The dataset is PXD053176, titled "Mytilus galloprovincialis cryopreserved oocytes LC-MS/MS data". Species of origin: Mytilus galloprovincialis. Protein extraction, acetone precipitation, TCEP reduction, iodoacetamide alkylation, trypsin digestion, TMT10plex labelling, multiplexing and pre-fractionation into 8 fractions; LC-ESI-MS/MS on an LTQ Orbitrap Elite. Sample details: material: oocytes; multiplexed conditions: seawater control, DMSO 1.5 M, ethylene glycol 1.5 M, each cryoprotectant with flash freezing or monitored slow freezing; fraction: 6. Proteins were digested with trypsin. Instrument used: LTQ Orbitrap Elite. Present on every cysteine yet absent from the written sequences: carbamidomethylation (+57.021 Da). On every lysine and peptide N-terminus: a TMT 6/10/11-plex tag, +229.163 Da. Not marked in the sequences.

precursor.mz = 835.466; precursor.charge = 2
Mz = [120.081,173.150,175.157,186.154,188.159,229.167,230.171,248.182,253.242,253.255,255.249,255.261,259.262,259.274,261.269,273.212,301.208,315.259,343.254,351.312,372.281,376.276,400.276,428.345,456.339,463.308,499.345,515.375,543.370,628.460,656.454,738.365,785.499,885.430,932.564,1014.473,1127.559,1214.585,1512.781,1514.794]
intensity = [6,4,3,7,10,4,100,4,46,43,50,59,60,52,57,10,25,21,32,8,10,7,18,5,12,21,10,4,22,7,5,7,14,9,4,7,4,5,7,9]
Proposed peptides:
1. LLSLEFCDSK, probability 0.99
Calculated monoisotopic mass: 1668.9162 Da; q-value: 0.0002; Protein: Small ribosomal subunit protein uS15m (MGAL_10B069876, A0A8B6ESK3); Position in protein: 115-124; Protein's organism: Mytilus galloprovincialis; Observed mass: 1668.917 Da
Peaks accounted for: cleaved tag at 230.17 | b1 at 343.25 | b3 at 543.37 | a1 at 315.26 | y2 at 463.31 | b5 at 785.50 | b2 at 456.34 | y5 at 885.43 | y1 at 376.28 | a4 at 628.46 | y4 at 738.37 | y6 at 1014.47 | immonium F at 120.08 | y8 at 1214.59 | b4 at 656.45 | a2 at 428.35 | a3 at 515.38 | b6 at 932.56 | y7 at 1127.56